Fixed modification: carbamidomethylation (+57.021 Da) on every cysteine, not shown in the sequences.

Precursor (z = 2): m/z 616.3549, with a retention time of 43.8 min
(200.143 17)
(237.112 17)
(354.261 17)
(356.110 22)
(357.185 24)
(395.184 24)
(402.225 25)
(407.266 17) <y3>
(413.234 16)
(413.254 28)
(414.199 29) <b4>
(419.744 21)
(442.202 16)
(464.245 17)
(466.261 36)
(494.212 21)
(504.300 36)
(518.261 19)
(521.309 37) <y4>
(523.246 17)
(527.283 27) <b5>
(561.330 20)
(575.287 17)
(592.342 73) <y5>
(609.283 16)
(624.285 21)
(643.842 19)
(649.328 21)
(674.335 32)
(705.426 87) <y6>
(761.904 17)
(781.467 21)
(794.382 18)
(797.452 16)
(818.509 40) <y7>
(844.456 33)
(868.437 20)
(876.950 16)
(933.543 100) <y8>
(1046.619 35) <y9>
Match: ANLDLIANFLK
Posterior probability: 99%
Modified residues: none | Monoisotopic mass: 1230.6972 Da | Intensity explained: 40% | Cleavages seen: 7 of 10 | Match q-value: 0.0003 | Neutral mass: 1230.695 Da | Stretches of unproven order: A1-N2, F9-K11

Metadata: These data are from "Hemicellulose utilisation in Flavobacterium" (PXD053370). Organism(s): Flavobacterium sp. F52. Digestion of the proteins employed trypsin. Measurements were performed with Orbitrap Fusion as the instrument.